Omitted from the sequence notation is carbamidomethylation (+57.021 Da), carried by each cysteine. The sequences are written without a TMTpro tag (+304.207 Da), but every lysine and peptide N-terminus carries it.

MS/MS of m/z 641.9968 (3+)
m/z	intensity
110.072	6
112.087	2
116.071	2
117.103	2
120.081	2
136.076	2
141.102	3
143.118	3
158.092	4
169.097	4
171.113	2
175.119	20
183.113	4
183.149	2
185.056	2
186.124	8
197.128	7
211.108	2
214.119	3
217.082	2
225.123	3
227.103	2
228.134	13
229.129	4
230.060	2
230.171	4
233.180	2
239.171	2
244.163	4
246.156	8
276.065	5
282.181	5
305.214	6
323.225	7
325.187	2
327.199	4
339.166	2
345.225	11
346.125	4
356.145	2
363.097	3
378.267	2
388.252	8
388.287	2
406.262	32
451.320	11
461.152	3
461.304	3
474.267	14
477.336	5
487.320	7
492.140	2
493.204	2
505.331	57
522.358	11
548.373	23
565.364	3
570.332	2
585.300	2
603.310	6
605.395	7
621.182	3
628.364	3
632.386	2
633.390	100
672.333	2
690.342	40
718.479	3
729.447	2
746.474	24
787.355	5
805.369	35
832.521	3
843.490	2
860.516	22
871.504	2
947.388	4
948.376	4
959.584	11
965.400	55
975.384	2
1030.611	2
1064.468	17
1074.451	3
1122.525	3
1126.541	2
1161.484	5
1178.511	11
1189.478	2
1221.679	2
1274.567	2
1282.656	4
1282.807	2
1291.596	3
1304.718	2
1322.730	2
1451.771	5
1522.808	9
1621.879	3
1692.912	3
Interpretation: TVQLNVCDSEEVAR, 0.99
Modified residues: only the fixed ones
Chemical formula: C73[13C]7H135N21[15N]2O29S
Cleavages seen: 13 of 13
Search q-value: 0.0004
Measured neutral mass: 1922.969 Da
Interpreted peaks: imm R-NH3 at 112.087, int(VA-CO) at 143.118, y1-NH3 at 158.092, int(VA) at 171.113, y1 at 175.119, int(NV-CO) at 186.124, int(NV) at 214.119, int(SE) at 217.082, int(VQ) at 228.134, y2-NH3 at 229.129, y2 at 246.156, int(CD) at 276.065, cleaved tag at 305.214, y3 at 345.225, int(SEE) at 346.125, int(CDS) at 363.097, a1 at 378.267, b1 at 406.262, int(DSEE) at 461.152, y4 at 474.267, a2 at 477.336, b2-H2O at 487.320, int(CDSE) at 492.140, b2 at 505.331, y5-H2O at 585.300, y5 at 603.310, a3 at 605.395, b3 at 633.390, y6-H2O at 672.333, y6 at 690.342, a4 at 718.479, b4-NH3 at 729.447, b4 at 746.474, y7-H2O at 787.355, y7 at 805.369, a5 at 832.521, b5-NH3 at 843.490, b5 at 860.516, y8-H2O at 947.388, y8-NH3 at 948.376, b6 at 959.584, y8 at 965.400, y9 at 1064.468, y10-NH3 at 1161.484, y10 at 1178.511, y11-NH3 at 1274.567, y11 at 1291.596

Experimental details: Source organism: Python bivittatus. The study asks how post-prandial cardiac hypertrophy in Burmese pythons regresses during fasting after a meal. Python ventricular tissue from several feeding timepoints (2 pythons per timepoint, 2 preparations per ventricle) was profiled by TMT-based proteomics alongside transcriptomics, and FoxO1 function was tested in cultured cardiomyocytes treated with post-fed python plasma. The sample: material: heart ventricle tissue; mixed: pooled feeding timepoints (TMT multiplex). The peptides result from digestion with trypsin. The measurements were made on Q Exactive HF-X. Fragment m/z values are singly charged equivalents where a charge could be assigned, and as recorded otherwise.